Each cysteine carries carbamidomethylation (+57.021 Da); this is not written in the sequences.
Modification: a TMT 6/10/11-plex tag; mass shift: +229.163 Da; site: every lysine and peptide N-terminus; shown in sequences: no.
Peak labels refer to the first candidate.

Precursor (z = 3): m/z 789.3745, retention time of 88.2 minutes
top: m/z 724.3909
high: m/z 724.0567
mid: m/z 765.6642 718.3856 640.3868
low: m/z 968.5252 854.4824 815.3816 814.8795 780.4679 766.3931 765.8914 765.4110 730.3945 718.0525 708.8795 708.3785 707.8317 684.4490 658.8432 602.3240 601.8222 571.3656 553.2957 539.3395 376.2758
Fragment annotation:
376.28,y1 +K
539.34,y2 +Y
640.39,y3 +T
854.48,y5 +VD
968.53,y6 +N
553.30,y7^2 +H
571.37,b3 +ELV
684.45,b4 +I
707.83,b10-H3PO4^2
814.88,b12-H3PO4^2
815.38,b12-H3PO4^2+i
Plausible peptides:
1) ELVIS(+79.97)S(+79.97)NEHNVDTYK: 90%
Elemental formula: C91[13C]8H160N22[15N]2O38P2
Error: +0.3 ppm
Share of listed intensity explained: 12%
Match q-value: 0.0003
Species: Plasmodium falciparum
Order not shown by the fragments: E1-V3, S5-E8, V11-D12

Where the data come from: The sample was sourced from Plasmodium falciparum 3D7. The peptides come from proteins digested with trypsin. Acquired on Orbitrap Eclipse with CID.